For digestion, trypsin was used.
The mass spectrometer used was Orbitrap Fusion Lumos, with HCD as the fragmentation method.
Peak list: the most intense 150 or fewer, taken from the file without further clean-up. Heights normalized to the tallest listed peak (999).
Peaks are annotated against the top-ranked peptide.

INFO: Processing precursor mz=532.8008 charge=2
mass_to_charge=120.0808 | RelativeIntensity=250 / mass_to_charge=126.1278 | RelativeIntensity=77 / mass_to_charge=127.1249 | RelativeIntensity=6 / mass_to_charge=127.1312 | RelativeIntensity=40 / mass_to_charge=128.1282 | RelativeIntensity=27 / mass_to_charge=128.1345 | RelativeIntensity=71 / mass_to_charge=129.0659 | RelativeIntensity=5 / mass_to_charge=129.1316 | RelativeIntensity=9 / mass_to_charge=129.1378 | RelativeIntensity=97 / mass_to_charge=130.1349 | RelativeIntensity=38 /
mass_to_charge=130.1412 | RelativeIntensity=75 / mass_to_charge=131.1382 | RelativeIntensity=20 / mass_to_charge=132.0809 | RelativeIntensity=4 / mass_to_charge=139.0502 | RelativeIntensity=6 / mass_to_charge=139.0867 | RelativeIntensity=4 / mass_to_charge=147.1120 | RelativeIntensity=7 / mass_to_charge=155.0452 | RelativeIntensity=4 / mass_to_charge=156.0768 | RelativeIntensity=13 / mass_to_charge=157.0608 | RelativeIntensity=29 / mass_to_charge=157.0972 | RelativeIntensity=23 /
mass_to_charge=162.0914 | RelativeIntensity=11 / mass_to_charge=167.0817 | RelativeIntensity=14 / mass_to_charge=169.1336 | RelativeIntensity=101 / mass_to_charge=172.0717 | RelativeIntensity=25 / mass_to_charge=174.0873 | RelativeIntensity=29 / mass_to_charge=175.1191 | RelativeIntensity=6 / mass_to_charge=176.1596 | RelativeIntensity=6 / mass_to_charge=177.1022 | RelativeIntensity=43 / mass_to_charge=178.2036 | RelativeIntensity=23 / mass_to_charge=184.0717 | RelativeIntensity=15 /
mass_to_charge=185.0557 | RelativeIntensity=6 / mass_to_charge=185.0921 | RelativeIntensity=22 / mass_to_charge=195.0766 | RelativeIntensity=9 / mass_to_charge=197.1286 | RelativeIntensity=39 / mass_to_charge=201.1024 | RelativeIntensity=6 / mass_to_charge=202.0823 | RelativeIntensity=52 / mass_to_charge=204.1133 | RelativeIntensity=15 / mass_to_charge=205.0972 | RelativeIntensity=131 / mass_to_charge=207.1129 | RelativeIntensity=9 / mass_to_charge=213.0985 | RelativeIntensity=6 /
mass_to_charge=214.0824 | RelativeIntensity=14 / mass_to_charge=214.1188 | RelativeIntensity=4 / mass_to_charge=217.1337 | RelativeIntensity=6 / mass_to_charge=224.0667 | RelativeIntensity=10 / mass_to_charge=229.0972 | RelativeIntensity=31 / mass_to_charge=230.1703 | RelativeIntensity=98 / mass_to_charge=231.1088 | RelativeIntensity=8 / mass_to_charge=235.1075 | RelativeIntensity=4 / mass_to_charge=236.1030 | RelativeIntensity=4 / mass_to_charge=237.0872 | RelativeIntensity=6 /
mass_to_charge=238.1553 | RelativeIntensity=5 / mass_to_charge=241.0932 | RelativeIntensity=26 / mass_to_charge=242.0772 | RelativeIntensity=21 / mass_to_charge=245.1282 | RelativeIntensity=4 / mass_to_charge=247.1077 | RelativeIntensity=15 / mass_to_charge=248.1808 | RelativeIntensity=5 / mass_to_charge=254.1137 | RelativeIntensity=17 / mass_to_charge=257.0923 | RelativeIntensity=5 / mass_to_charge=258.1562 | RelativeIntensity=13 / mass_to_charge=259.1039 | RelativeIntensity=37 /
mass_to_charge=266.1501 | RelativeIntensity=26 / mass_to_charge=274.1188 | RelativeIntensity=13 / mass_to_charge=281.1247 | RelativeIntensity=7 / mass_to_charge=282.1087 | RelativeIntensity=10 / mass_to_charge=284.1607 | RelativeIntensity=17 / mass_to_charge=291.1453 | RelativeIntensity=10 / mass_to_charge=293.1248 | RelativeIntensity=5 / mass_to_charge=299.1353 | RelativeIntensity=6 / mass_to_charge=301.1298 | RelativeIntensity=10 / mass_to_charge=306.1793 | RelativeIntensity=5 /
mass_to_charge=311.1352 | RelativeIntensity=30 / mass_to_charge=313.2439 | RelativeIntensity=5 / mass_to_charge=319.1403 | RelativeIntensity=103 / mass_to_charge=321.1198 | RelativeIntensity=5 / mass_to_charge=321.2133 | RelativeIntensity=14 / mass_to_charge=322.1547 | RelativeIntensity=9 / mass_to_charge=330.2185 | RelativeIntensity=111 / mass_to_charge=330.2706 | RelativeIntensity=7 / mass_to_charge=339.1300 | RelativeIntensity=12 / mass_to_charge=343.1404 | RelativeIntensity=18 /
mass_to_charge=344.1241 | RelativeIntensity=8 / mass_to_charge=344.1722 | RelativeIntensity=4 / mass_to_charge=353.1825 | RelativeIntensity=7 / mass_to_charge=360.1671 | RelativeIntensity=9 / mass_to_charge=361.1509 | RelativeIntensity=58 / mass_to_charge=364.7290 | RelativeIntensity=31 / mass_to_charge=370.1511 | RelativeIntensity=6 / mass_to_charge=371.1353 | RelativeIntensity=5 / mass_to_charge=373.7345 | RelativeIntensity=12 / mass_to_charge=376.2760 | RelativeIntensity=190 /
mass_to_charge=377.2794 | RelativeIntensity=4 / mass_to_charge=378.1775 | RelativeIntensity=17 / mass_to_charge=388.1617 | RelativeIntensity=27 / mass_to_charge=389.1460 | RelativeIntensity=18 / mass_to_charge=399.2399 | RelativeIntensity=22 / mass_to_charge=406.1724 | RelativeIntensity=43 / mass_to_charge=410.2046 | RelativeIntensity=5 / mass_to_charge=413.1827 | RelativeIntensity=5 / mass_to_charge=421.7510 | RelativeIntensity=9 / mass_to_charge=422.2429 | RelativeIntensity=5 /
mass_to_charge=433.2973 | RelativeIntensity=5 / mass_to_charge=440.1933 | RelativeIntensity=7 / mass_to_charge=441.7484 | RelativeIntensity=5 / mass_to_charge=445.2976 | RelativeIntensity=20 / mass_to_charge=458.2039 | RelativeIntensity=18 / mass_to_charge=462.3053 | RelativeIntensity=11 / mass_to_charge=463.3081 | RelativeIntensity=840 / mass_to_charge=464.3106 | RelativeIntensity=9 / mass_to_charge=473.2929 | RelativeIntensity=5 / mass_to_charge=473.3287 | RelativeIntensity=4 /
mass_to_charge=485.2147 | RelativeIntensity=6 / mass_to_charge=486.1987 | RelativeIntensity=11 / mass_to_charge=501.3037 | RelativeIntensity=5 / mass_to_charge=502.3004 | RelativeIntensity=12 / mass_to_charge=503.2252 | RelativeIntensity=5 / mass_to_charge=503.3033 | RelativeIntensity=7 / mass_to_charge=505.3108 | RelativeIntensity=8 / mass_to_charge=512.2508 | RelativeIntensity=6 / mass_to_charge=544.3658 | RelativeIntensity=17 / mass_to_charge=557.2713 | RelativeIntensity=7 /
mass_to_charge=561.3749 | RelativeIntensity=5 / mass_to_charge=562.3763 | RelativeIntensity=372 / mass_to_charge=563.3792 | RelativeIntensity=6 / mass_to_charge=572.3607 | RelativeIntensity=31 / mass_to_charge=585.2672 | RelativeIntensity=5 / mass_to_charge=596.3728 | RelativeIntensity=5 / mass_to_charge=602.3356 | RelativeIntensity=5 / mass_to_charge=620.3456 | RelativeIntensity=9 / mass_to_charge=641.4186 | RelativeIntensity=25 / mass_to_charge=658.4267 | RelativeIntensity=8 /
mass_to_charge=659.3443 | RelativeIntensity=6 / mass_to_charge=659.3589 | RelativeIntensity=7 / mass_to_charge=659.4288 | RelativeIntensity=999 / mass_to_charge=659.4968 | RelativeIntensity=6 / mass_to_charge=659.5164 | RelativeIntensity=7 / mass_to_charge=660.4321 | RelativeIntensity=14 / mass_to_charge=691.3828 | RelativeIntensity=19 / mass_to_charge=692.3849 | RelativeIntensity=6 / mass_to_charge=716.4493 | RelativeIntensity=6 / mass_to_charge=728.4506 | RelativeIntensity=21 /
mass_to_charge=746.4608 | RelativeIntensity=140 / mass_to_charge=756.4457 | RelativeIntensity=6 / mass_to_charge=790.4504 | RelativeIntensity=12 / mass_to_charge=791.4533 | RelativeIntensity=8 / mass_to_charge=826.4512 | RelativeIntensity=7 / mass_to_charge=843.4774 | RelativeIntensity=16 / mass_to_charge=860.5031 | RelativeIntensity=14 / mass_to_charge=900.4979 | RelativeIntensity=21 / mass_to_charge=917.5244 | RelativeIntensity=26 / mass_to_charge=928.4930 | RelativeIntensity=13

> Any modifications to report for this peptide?
Yes. Present: a TMT 6/10/11-plex tag on K8.

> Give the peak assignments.
376.2760 y1, 463.3081 y2, 562.3763 y3, 659.4288 y4, 330.2185 y4^2, 746.4608 y5, 373.7345 y5^2, 860.5031 y6, 917.5244 y7, 205.0972 b2, 319.1403 b3, 406.1724 b4, 503.2252 b5, 445.2976 y2-H2O, 544.3658 y3-H2O, 641.4186 y4-H2O, 321.2133 y4-H2O^2, 728.4506 y5-H2O, 364.7290 y5-H2O^2, 843.4774 y6-NH3, 421.7510 y6-H2O^2, 422.2429 y6-NH3^2, 900.4979 y7-NH3, 301.1298 b3-H2O, 388.1617 b4-H2O, 389.1460 b4-NH3, 485.2147 b5-H2O, 486.1987 b5-NH3, 585.2672 b6-NH3, 177.1022 a2, 291.1453 a3, 378.1775 a4, 157.0972 int(SP-CO), 167.0817 int(SP-H2O), 169.1336 int(PV-CO), 172.0717 int(GN), 174.0873 int(NS-CO), 184.0717 int(NS-H2O), 185.0921 int(SP), 197.1286 int(PV), 202.0823 int(NS), 241.0932 int(GNS-H2O), 259.1039 int(GNS), 266.1501 int(SPV-H2O), 281.1247 int(NSP-H2O), 284.1607 int(SPV), 299.1353 int(NSP), 120.0808 F immonium, 230.1703 tag ion, 126.1278 tag reporter, 127.1249 tag reporter, 127.1312 tag reporter, 128.1282 tag reporter, 128.1345 tag reporter, 129.1316 tag reporter, 129.1378 tag reporter, 130.1349 tag reporter, 130.1412 tag reporter, 131.1382 tag reporter, 377.2794 y1+i, 464.3106 y2+i, 563.3792 y3+i, 660.4321 y4+i

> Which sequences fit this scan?
  FGNSPVSK[+229.1629], high

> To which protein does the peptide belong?
Apolipoprotein B-100 (Apob, E9Q414), residues 1443 to 1450.

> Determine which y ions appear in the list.
y1, y2, y3, y4, y5, y6 and y7.

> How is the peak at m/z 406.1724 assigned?
The peak at m/z 406.1724 is assigned to b4, which represents the first 4 residues (FGNS), charge 1+.

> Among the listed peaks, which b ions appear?
b2, b3, b4 and b5.